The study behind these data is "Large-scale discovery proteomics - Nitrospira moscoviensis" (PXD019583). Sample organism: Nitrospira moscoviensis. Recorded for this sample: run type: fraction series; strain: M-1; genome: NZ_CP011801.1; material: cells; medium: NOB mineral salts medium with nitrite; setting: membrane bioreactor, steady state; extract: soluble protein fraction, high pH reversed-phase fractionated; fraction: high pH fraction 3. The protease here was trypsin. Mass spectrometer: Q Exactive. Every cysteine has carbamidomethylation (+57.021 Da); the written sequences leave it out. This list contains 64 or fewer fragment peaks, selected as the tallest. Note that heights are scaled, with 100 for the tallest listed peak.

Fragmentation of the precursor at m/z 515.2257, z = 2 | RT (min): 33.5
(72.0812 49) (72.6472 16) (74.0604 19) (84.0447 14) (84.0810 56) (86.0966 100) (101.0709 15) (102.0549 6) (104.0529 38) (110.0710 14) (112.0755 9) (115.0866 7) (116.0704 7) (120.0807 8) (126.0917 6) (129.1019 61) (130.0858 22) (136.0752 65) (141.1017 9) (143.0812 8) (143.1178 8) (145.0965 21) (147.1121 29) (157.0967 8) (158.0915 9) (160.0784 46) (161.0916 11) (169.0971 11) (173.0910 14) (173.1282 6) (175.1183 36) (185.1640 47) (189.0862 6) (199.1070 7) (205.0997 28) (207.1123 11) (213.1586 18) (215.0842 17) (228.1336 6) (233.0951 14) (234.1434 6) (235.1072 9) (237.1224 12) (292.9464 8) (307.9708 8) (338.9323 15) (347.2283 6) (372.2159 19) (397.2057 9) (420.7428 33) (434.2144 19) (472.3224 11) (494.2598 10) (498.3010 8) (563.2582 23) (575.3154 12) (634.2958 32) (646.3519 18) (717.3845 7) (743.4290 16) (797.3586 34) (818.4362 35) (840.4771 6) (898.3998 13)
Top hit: MTYAEAMGR, 0.99
Monoisotopic mass: 1028.4419 Da | Matched intensity: 29% | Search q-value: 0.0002 | Source protein: Aspartate--tRNA(Asp/Asn) ligase (aspS, A0A0K2GA72) | Species: Nitrospira moscoviensis | Residues whose order the peaks leave open: A6-G8
Fragment ions: 74.0604 T immonium, 84.0447 E-18 immonium, 102.0549 E immonium, 104.0529 M immonium, 136.0752 Y immonium, 158.0915 y1-17, 175.1183 y1, 205.0997 a2, 215.0842 b2-18, 233.0951 b2, 434.2144 y4, 563.2582 y5, 634.2958 y6, 797.3586 y7, 898.3998 y8
Likely interfering peptide: LVTAASELAR, 2+, precursor 515.80. Ions: 213.1586 b2, 575.3154 y5, 646.3519 y6, 717.3845 y7, 818.4362 y8